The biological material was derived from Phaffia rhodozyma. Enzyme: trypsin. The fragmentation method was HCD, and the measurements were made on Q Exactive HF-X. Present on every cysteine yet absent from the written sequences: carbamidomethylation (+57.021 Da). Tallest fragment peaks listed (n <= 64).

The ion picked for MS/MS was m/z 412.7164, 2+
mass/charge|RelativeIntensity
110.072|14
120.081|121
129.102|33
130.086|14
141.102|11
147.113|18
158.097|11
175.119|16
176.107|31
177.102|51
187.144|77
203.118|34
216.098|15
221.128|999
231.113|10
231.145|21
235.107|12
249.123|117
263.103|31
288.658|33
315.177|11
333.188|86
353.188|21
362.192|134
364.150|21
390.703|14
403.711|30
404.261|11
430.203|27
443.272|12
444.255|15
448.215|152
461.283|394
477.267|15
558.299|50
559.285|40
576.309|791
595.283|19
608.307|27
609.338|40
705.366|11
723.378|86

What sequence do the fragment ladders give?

In neutral form, the 2+ precursor at m/z 412.7164 has a mass of 823.418 Da.

We read the y series from the C-terminus, starting from water plus a proton (19.018):
y1 147.113: +128.095 = K
y3 404.261: +257.148 = maybe E + K, or R + T; order not shown
y4 461.283: +57.022 = G
y5 576.309: +115.026 = D
y6 723.378: +147.069 = F
The last y ion falls 101.05 short of MH+, which corresponds to T

Series: b; read from: N-terminus; start: a proton (1.007):
b2 249.123: +248.116 = maybe F + T; order not shown
b3 364.150: +115.027 = D

So far the sequence reads TFDG{257.148}K, with masses in place of the unread parts.

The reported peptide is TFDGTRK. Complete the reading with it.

TR weighs 257.149, for the gap of 257.148.
Peptide mass: 823.419 Da (calculated).

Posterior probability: 99%
Marked peaks: y1 at 147.113 | y3 at 404.261 | y4 at 461.283 | y4^2 at 231.145 | y5 at 576.309 | y5^2 at 288.658 | y6 at 723.378 | y6^2 at 362.192 | b2 at 249.123 | b3 at 364.150 | y1-18 at 129.102 | y1-17 at 130.086 | y4-18 at 443.272 | y4-17 at 444.255 | y5-18 at 558.299 | y5-17 at 559.285 | y6-18 at 705.366 | y6-18^2 at 353.188 | b2-18 at 231.113 | a2 at 221.128 | precursor-18^2 at 403.711 | FD-28 internal at 235.107 | FD internal at 263.103 | GTR internal at 315.177 | DGTR internal at 430.203 | imm F at 120.081